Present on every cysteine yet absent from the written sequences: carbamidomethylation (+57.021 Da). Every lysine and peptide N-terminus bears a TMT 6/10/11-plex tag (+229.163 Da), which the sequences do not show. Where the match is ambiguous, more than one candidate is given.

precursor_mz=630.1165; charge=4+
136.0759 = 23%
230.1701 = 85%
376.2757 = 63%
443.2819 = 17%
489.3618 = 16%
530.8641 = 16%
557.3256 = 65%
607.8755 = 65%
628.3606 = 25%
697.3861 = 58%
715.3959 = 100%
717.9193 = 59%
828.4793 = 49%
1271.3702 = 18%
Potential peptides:
1) VNNASLVGVGYTQSLRPGVK (90%)
PTMs: only the fixed ones
Chemical formula: C106[13C]8H191N29[15N]2O32
Theoretical neutral mass: 2516.4481 Da
Matched intensity: 92%
Bond coverage: 8 of 19
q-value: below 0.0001
Protein match: Non-selective voltage-gated ion channel VDAC3 (vdac3, B0R197)
Location: 272-291
Order taken from the database: V1-N2, V7-V9, G10-Y11, T12-V19
Interpreted peaks: 376.28 -> y1+ | 607.88 -> y9++ | 717.92 -> y11++ | 443.28 -> b2+ | 557.33 -> b3+ | 628.36 -> b4+ | 715.40 -> b5+ | 828.48 -> b6+ | 697.39 -> b5-H2O+ | 136.08 -> imm(Y) | 230.17 -> tag ion

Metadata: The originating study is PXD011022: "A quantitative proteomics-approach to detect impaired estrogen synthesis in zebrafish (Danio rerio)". Sampled organism(s): Danio rerio. Conditions of this sample: material: testis; time: 21 days exposure. Digested with trypsin. MS used: Q Exactive.